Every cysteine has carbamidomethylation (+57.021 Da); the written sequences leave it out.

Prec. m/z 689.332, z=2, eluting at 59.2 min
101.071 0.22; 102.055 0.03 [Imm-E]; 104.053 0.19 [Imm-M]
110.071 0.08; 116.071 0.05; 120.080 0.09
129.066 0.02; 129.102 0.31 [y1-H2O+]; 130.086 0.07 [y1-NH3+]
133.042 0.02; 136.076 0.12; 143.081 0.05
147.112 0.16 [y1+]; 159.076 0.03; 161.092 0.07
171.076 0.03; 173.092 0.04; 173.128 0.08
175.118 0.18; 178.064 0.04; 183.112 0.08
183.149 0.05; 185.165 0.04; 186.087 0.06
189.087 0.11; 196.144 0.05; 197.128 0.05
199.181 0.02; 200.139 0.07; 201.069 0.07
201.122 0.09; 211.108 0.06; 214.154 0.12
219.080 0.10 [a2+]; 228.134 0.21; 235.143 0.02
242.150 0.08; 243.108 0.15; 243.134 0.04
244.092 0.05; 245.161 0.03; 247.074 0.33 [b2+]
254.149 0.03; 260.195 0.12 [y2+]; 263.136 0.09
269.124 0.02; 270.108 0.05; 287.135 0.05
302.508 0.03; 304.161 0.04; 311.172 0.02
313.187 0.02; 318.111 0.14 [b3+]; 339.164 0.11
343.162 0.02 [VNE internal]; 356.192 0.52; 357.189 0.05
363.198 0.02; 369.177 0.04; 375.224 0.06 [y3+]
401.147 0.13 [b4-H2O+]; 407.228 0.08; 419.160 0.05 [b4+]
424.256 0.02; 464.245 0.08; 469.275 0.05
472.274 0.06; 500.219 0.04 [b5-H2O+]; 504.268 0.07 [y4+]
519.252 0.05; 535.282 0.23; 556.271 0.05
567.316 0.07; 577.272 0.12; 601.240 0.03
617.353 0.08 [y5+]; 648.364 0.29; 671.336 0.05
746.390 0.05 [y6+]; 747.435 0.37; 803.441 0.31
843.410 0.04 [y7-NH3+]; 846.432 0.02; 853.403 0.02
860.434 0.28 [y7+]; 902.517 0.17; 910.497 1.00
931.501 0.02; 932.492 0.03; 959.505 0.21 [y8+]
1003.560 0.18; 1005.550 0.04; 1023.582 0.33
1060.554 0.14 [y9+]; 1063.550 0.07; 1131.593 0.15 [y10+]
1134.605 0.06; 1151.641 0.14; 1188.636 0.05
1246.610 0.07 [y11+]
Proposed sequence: MDATVNELEDIK - firm
Modified residues: none
Matched intensity: 27%
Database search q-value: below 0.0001
Source protein: Protein disulfide-isomerase (100121753, A0A7M7G6G1)
Protein's organism: Nasonia vitripennis
Observed mass: 1376.649 Da
Another precursor seems to contribute: INQIYVIATSTR, charge 2, m/z 689.89; its peaks: y1+ 175.118, b2+ 228.134, b3+ 356.192, y3+ 363.198, y4+ 464.245, b4+ 469.275, y5+ 535.282, y6+ 648.364, y7+ 747.435, y8+ 910.497, y9+ 1023.582, y10+ 1151.641

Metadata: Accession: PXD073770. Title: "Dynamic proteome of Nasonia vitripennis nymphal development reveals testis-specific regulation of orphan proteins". Sample organism: Nasonia vitripennis. Digestion protease: trypsin. The measurements were made on Q Exactive HF.